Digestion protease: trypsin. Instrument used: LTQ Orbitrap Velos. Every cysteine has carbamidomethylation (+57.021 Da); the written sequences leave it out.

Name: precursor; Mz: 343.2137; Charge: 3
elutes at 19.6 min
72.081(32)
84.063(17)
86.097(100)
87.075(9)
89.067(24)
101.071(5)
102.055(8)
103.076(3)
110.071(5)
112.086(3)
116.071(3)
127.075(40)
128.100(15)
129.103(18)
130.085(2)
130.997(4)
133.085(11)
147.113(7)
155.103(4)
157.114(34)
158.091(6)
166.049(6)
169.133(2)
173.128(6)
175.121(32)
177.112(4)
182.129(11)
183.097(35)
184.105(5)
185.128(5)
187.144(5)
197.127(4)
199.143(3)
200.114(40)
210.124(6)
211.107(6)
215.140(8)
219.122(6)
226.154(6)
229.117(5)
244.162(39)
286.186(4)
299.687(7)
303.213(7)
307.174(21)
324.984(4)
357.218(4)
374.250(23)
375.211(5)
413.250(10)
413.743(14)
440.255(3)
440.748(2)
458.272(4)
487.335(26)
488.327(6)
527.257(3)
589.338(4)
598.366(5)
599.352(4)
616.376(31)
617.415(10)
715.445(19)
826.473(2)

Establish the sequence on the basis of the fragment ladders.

Since the precursor at m/z 343.2137 has charge 3+, its neutral mass is 1026.619 Da.

From a start of water plus a proton (19.018), the y ions read from the C-terminal end:
y1 175.121: +156.103 = R
y2 303.213: +128.092 = K
y3 374.250: +71.037 = A
y4 487.335: +113.085 = L/I
y5 616.376: +129.041 = E
y6 715.445: +99.069 = V
From the final y ion to the whole peptide (MH+): 312.18 = an open gap

The steps fix [gap 312.18]VELAKR, where a mass stands for residues that they leave open. Any L could be I.

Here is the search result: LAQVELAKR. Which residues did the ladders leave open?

- LAQ: calculated 312.180, observed 312.18
The whole peptide comes to 1026.619 Da, against 1026.619 measured.

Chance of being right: 0.99
Interpreted peaks: 72.081 is imm(V) | 86.097 is imm(L/I) | 101.071 is imm(Q) | 102.055 is imm(E) | 112.086 is imm(R-NH3) | 158.091 is y1-NH3 | 175.121 is y1 | 185.128 is b2 | 211.107 is internal VE-H2O | 229.117 is internal VE | 286.186 is y2-NH3 | 299.687 is y5-H2O 2+ | 303.213 is y2 | 374.250 is y3 | 413.250 is y7-H2O 2+ | 413.743 is y7-NH3 2+ | 487.335 is y4 | 598.366 is y5-H2O | 599.352 is y5-NH3 | 616.376 is y5 | 715.445 is y6 | 826.473 is y7-NH3